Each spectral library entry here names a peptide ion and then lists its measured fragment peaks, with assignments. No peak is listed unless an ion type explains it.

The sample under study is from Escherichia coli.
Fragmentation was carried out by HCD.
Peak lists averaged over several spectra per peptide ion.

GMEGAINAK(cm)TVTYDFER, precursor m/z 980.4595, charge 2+
136.076 ... 11 "immonium Y" | 161.074 ... 12 "a2" | 175.119 ... 24 "y1" | 186.087 ... 6 "int NA" |
187.071 ... 5 "int EG" | 189.069 ... 15 "b2" | 242.150 ... 8 "int GAI" | 258.108 ... 8 "int EGA" |
318.112 ... 9 "b3" | 375.133 ... 7 "b4" | 418.176 ... 17 "a5" | 428.159 ... 7 "b5-H2O" |
446.171 ... 38 "b5" | 451.230 ... 38 "y3" | 531.260 ... 9 "a6" | 559.254 ... 9 "b6" |
566.256 ... 12 "y4" | 701.339 ... 30 "y11++" | 729.320 ... 15 "y5" | 757.881 ... 22 "y12++" |
793.399 ... 6 "y13++" | 821.911 ... 15 "y14++" | 830.368 ... 38 "y6" | 877.427 ... 7 "y15-H2O++" |
886.427 ... 12 "y15++" | 929.438 ... 29 "y7" | 971.463 ... 15 "precursor-H2O++" | 1013.473 ... 5 "b10-H2O" |
1030.485 ... 64 "y8" | 1383.659 ... 9 "y11-H2O" | 1401.673 ... 100 "y11" | 1514.755 ... 26 "y12" |
1642.817 ... 7 "y14"
Reliability: 99%

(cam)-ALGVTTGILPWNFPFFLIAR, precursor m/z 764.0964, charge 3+
159.093 ... 13 "immonium W" | 175.121 ... 11 "y1" | 214.157 ... 49 "a2" | 217.136 ... 8 "int FP-CO" |
240.135 ... 4 "int GVT-H2O" | 242.152 ... 23 "b2" | 245.131 ... 9 "int FP" | 246.158 ... 7 "y2" |
256.147 ... 17 "int PW-CO" | 258.147 ... 4 "int GVT" | 284.139 ... 27 "int PW" | 299.174 ... 40 "b3" |
301.132 ... 6 "int WN" | 359.243 ... 5 "y3" | 370.248 ... 8 "a4" | 392.200 ... 6 "int FPF" |
398.186 ... 37 "int PWN" | 398.244 ... 18 "b4" | 472.328 ... 5 "y4" | 481.283 ... 8 "b5-H2O" |
499.293 ... 10 "b5" | 505.288 ... 5 "int PFFL" | 545.254 ... 9 "int PWNF" | 582.327 ... 6 "b6-H2O" |
619.398 ... 15 "y5" | 639.351 ... 27 "b7-H2O" | 640.344 ... 10 "b7-H2O 13C" | 657.361 ... 22 "b7" |
742.449 ... 9 "a8" | 766.469 ... 16 "y6" | 770.449 ... 19 "b8" | 863.522 ... 100 "y7" |
883.526 ... 7 "b9" | 1010.594 ... 19 "y8" | 1107.616 ... 4 "y9-NH3" | 1124.634 ... 29 "y9" |
1310.709 ... 8 "y10" | 1311.703 ... 8 "y10 13C" | 1407.769 ... 35 "y11"
Reliability: 99%

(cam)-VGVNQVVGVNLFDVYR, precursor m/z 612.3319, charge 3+
129.103 ... 82 "a1" | 136.077 ... 21 "immonium Y" | 157.098 ... 21 "b1" | 175.120 ... 40 "y1" |
200.141 ... 24 "int QV-CO" | 214.120 ... 60 "b2" | 228.137 ... 12 "int QV" | 243.111 ... 18 "int NQ" |
271.143 ... 20 "int GVN" | 313.190 ... 24 "b3" | 321.160 ... 13 "y2-NH3" | 338.184 ... 13 "y2" |
342.180 ... 19 "int VNQ" | 427.236 ... 26 "b4" | 437.255 ... 63 "y3" | 538.268 ... 15 "b5-NH3" |
552.282 ... 53 "y4" | 637.337 ... 11 "b6-NH3" | 699.351 ... 100 "y5" | 753.430 ... 14 "b7" |
793.435 ... 11 "b8-NH3" | 810.451 ... 16 "b8" | 812.438 ... 34 "y6" | 926.484 ... 59 "y7" |
1065.547 ... 12 "y9-NH3" | 1082.575 ... 55 "y9" | 1181.643 ... 18 "y10"
Reliability: 99%

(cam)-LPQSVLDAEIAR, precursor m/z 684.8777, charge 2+
101.072 ... 11 "immonium Q" | 143.119 ... 100 "a1" | 171.113 ... 2 "b1" | 175.121 ... 14 "y1" |
185.167 ... 9 "int VL-CO" | 198.125 ... 9 "int PQ-CO" | 201.089 ... 3 "int AE" | 213.161 ... 3 "int VL" |
216.100 ... 3 "int QS" | 226.120 ... 34 "int PQ" | 240.173 ... 7 "a2" | 246.158 ... 4 "y2" |
268.167 ... 5 "b2" | 295.143 ... 4 "int PQS-H2O" | 313.153 ... 10 "int PQS" | 359.243 ... 8 "y3" |
396.228 ... 5 "b3" | 412.223 ... 6 "int PQSV" | 465.250 ... 3 "b4-H2O" | 483.260 ... 5 "b4" |
488.285 ... 4 "y4" | 542.298 ... 3 "y5-NH3" | 559.325 ... 30 "y5" | 564.320 ... 4 "b5-H2O" |
591.315 ... 4 "y11-NH3++" | 599.831 ... 10 "y11++" | 640.333 ... 3 "int PQSVLD" | 674.353 ... 23 "y6" |
787.438 ... 40 "y7" | 886.509 ... 16 "y8" | 973.539 ... 55 "y9" | 1083.596 ... 3 "y10-H2O" |
1084.570 ... 10 "y10-NH3" | 1101.600 ... 20 "y10" | 1198.651 ... 34 "y11"
Reliability: 99%